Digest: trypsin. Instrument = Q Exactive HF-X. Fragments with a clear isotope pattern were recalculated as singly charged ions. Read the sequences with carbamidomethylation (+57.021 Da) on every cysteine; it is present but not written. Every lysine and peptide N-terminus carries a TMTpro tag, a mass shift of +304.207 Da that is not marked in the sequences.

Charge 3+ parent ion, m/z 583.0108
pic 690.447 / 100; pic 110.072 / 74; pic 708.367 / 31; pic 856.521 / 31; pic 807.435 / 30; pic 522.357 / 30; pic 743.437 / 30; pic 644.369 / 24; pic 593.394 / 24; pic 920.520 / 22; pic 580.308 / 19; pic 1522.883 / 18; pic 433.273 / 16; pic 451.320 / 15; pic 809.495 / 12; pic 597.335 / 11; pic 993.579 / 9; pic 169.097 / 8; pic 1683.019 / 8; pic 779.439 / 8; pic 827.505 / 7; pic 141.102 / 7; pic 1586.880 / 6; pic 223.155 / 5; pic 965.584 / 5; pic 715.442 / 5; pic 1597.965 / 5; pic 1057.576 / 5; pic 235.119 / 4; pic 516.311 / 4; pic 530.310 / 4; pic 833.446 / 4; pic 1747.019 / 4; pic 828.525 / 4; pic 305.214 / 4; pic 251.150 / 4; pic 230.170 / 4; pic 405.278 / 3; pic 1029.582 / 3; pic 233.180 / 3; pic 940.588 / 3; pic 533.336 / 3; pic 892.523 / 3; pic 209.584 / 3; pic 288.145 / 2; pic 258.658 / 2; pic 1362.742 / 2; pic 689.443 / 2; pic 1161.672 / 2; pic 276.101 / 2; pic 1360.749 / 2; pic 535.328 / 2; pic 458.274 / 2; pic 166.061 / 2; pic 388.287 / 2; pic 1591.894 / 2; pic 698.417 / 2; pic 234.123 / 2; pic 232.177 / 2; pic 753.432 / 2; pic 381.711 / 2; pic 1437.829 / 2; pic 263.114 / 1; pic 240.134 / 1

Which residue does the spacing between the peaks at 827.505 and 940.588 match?
The step is 113.083; leucine or isoleucine (L/I) has residue mass 113.084 and matches it.

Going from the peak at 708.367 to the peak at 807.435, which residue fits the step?
Subtraction gives 99.068, which matches the residue mass of valine (V) (99.068).

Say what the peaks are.
690.447 = y4, 110.072 = immonium H, 708.367 = b3, 856.521 = b5-CH4SO, 807.435 = b4, 522.357 = y2, 743.437 = b4-CH4SO, 644.369 = b3-CH4SO, 593.394 = y3, 920.520 = b5, 580.308 = b2, 433.273 = b1, 451.320 = y1, 993.579 = b6-CH4SO, 169.097 = internal PA, 779.439 = a4, 827.505 = y5, 141.102 = internal PA-CO, 223.155 = internal LH-CO, 1057.576 = b6, 235.119 = internal HP, 516.311 = b2-CH4SO, 1747.019 = prec, 305.214 = cleaved tag, 251.150 = internal LH, 405.278 = a1, 1029.582 = a6, 940.588 = y6, 892.523 = a5, 1161.672 = b8-CH4SO, 276.101 = internal M[Oxidation]Q, 240.134 = internal PAA

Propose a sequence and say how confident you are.
QM[Oxidation]QVLHPAAK
Estimated confidence: very high